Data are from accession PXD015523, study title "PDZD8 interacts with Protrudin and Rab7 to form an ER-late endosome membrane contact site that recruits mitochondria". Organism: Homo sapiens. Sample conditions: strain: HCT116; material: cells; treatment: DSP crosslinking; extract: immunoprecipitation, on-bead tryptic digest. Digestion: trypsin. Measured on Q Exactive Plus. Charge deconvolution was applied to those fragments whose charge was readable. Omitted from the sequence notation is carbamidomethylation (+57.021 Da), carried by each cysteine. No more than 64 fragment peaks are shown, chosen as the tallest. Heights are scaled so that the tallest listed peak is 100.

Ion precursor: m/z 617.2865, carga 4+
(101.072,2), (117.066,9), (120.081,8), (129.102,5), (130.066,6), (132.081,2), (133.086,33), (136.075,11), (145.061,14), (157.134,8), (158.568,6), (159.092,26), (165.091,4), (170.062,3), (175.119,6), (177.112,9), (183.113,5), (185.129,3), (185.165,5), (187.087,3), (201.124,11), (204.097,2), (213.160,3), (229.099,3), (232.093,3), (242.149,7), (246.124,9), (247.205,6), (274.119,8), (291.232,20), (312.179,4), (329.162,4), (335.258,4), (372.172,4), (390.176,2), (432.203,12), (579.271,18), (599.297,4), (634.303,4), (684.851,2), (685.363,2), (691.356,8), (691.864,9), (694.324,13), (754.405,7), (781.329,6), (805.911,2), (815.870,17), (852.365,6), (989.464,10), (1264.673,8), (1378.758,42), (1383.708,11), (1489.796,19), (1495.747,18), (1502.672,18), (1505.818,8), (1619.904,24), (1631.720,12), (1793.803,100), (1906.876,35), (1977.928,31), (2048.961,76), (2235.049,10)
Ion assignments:
ion	m/z
y1	175.12
y3	432.20
y4	579.27
y6	781.33
y7	852.37
y11(2+)	694.32
y12	1502.67
y13(2+)	815.87
y14	1793.80
y15	1906.88
y16	1977.93
y16(2+)	989.46
y17	2048.96
y18	2235.05
b2	145.06
b3	232.09
a2	117.07
a3	204.10
int AI-CO	157.13
int AI	185.13
int SW-CO	246.12
int SW	274.12
int WAA	329.16
imm. Q	101.07
imm. F	120.08
imm. Y	136.08
imm. W	159.09
Interpretation: SGSWAAIYQDIRHEASDFPCR 0.99
Molecular formula: C107H156N32O34S
Backbone bonds with an ion: 14 of 20
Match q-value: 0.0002
Taxon: Homo sapiens
Precursor neutral mass: 2465.117 Da
Stretches of unproven order: S1-G2, I11-E14, S16-D17, P19-C20